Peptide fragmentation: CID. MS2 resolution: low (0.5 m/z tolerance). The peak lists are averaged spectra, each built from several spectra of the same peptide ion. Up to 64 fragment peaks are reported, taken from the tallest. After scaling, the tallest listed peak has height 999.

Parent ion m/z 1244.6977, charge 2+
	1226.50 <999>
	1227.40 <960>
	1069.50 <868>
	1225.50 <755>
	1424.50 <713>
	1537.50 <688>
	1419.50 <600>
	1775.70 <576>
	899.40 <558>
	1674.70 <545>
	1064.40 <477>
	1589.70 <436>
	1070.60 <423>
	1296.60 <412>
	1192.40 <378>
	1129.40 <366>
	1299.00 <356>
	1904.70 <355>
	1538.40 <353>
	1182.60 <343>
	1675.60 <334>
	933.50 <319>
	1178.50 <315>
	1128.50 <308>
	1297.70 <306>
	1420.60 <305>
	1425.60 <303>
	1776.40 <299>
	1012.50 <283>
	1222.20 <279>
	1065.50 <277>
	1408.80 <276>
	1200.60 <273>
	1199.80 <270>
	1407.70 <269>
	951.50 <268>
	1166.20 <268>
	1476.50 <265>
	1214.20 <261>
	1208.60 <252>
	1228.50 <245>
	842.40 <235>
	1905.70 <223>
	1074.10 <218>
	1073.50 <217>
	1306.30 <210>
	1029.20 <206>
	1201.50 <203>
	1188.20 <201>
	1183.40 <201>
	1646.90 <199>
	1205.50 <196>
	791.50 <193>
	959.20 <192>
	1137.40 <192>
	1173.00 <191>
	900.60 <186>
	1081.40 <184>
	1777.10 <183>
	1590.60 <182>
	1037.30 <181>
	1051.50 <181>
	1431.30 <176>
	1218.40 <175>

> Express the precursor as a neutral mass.
2487.381 Da, found by subtracting 1.00728 from the m/z and multiplying the difference by 2.

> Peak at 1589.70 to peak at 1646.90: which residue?
The distance between the peaks is 57.20, which fits the residue mass of glycine (G), 57.02.

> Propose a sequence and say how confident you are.
#1 LTQAAVETHLQNLGLGGELILAAR | 99%

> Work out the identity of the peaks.
1069.50 y11, 1424.50 y14, 1537.50 y15, 1419.50 b13, 1775.70 y17, 899.40 y9, 1674.70 y16, 1064.40 b10, 1589.70 b15, 1070.60 y11 13C, 1296.60 y13, 1192.40 b11, 1904.70 y18, 1538.40 y15 13C, 1182.60 y12, 1675.60 y16 13C, 1297.70 y13 13C, 1420.60 b13 13C, 1425.60 y14 13C, 1012.50 y10, 1065.50 b10 13C, 1408.80 y14-NH3 13C, 1407.70 y14-NH3, 951.50 b9, 1476.50 b14, 842.40 y8, 1905.70 y18 13C, 1073.50 y21++, 1306.30 b12, 1188.20 y23++, 1183.40 y12 13C, 1646.90 b16, 1137.40 y22++, 900.60 y9 13C, 1590.60 b15 13C, 1051.50 y11-H2O

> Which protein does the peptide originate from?
Atypical kinase COQ8A, mitochondrial (Coq8a, Q5BJQ0), residues 18 to 41.

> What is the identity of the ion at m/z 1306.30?
For m/z 1306.30, the assignment is b12: the first 12 residues (LTQAAVETHLQN), charge 1+.

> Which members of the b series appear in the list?
b9, b10, b11, b12, b13, b14, b15 and b16.